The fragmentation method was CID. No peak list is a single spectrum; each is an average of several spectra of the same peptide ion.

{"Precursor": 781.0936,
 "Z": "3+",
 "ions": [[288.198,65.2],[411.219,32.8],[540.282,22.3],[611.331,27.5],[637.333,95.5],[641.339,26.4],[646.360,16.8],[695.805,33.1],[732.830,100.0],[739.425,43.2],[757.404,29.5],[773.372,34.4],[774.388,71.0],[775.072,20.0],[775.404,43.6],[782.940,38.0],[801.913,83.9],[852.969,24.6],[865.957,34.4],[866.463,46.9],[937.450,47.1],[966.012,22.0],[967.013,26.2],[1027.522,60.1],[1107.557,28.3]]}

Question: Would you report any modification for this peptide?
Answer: No, none.

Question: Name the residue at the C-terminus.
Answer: Arginine, i.e. R.

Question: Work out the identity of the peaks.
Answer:
y(2): 288.198
y(4): 540.282
y(5): 637.333
y(6): 774.388
y(7): 937.450
y(9): 1107.557
y(14)++: 801.913
y(15)++: 865.957
y(17)++: 966.012
y(20)+++: 757.404
b(4): 411.219
b(6): 611.331
b(7): 739.425
b(13)++: 646.360
b(16)++: 852.969
b(19)++: 1027.522
prec-H2O+++: 775.072
prec-NH3+++: 775.404
y(15)++ M+1: 866.463

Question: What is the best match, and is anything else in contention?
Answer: APLESLKPVEGLGIYHPHDIR
Posterior probability: 0.98